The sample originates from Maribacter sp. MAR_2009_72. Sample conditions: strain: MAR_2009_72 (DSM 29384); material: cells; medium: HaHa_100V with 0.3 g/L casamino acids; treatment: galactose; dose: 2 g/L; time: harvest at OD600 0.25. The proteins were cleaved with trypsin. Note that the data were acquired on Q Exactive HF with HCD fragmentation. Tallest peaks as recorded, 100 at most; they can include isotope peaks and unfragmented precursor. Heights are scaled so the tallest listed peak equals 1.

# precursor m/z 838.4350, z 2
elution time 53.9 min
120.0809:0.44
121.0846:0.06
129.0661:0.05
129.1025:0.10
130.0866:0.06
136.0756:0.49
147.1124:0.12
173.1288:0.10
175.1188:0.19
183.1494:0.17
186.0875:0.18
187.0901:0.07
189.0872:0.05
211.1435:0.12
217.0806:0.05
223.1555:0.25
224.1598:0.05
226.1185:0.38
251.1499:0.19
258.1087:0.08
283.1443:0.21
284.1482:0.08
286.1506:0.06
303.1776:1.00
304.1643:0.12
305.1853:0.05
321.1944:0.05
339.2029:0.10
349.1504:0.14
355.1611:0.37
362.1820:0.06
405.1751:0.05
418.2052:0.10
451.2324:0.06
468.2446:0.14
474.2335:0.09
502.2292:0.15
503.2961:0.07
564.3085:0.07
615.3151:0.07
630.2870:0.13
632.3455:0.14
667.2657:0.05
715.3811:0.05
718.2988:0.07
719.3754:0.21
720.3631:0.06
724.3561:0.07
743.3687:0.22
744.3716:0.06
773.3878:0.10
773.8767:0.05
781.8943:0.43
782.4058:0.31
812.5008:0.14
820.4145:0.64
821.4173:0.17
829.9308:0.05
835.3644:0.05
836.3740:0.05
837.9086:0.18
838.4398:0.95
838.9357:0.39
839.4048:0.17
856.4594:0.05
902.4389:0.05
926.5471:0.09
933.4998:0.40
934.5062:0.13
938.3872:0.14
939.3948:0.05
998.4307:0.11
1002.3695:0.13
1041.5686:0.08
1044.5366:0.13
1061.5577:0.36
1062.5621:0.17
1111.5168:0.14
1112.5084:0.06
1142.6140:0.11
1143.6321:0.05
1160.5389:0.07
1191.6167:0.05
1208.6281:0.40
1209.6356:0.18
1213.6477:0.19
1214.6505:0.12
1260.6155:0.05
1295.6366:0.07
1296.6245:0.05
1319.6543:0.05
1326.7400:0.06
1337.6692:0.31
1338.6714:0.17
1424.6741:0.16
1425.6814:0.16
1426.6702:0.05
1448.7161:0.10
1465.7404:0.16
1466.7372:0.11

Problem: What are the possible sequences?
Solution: IPQEFQITSTIDQR
Probability: 0.99
Next best: none

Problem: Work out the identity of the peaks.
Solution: 120.08 imm(F), 121.08 imm(F) M+1, 175.12 y_1, 183.15 a_2, 189.09 int(TS), 211.14 b_2, 226.12 int(PQ), 258.11 int(QE), 286.15 y_2-NH3, 303.18 y_2, 321.19 b_3-H2O, 339.20 b_3, 355.16 int(PQE), 405.18 int(QEF), 418.21 y_3, 468.24 b_4, 502.23 int(PQEF), 615.32 b_5, 630.29 int(PQEFQ), 715.38 a_6, 719.38 y_6, 724.36 y_12-H2O^2, 743.37 b_6, 744.37 b_6 M+1, 773.39 y_13-NH3^2, 781.89 y_13^2, 820.41 y_7, 821.42 y_7 M+1, 829.93 precursor-NH3^2, 838.44 precursor^2, 838.94 precursor^2 M+1, 856.46 b_7, 933.50 y_8, 934.51 y_8 M+1, 1044.54 b_9, 1061.56 y_9, 1062.56 y_9 M+1, 1208.63 y_10, 1209.64 y_10 M+1, 1319.65 y_11-H2O, 1337.67 y_11, 1338.67 y_11 M+1, 1448.72 y_12-NH3, 1465.74 y_12, 1466.74 y_12 M+1

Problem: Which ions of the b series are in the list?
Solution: b2, b3, b4, b5, b6, b7 and b9.

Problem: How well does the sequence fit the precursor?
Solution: From the calculated m/z, 838.4361, an error of -1.3 ppm follows.

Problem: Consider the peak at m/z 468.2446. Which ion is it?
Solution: The ion b_4 gives the peak at m/z 468.2446; it corresponds to the first 4 residues (IPQE), charge 1+.